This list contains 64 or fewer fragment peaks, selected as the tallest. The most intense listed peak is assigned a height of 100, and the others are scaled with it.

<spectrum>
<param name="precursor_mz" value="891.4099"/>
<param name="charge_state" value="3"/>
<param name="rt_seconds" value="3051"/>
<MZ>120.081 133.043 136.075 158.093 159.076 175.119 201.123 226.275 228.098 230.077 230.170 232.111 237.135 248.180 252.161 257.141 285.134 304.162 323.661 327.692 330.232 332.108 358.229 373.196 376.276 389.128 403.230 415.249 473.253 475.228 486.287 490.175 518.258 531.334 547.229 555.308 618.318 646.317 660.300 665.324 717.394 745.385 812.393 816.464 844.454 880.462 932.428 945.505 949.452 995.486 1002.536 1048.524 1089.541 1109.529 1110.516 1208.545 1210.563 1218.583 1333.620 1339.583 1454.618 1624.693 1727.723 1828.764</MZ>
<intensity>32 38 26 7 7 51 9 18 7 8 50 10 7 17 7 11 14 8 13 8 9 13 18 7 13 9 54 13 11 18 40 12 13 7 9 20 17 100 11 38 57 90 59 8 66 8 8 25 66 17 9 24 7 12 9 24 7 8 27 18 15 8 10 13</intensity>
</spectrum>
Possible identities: {"(tmt)-QGAC(cam)VVTGSEDMC(cam)VHFFDVER": 0.99}
Precursor mass error: +1.8 ppm | Matched intensity: 80% | Backbone bonds with an ion: 18 of 20 | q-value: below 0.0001 | Protein match: WD repeat-containing protein 13 (WDR13, Q9H1Z4) | Protein's organism: Homo sapiens | Neutral mass: 2671.208 Da | Order taken from the database: G8-E10
Fragment matches:
m/z 120.081: immonium F
m/z 133.043: immonium C(cam)
m/z 158.093: y1-NH3
m/z 159.076: int. TG
m/z 175.119: y1
m/z 201.123: int. VT
m/z 230.170: tag ion
m/z 237.135: int. VH
m/z 257.141: int. HF-CO
m/z 285.134: int. HF
m/z 304.162: y2
m/z 330.232: a1
m/z 332.108: int. SED
m/z 358.229: b1
m/z 389.128: int. GSED
m/z 403.230: y3
m/z 415.249: b2
m/z 475.228: y7^2
m/z 486.287: b3
m/z 518.258: y4
m/z 547.229: int. HFFD
m/z 618.318: a4
m/z 646.317: b4
m/z 665.324: y5
m/z 717.394: a5
m/z 745.385: b5
m/z 812.393: y6
m/z 816.464: a6
m/z 844.454: b6
m/z 932.428: y7-NH3
m/z 945.505: b7
m/z 949.452: y7
m/z 1048.524: y8
m/z 1208.545: y9
m/z 1333.620: b11
m/z 1339.583: y10
m/z 1454.618: y11
m/z 1624.693: b13
m/z 1727.723: y14
m/z 1828.764: y15

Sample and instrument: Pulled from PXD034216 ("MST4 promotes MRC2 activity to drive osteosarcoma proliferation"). Sampled organism(s): Homo sapiens. Recorded for this sample: strain: SaOS-2; material: osteosarcoma cells; tmt mix: MST4 overexpression and empty vector control, three replicates each. Proteolysis: trypsin. Recorded with HCD fragmentation (instrument: Orbitrap Fusion).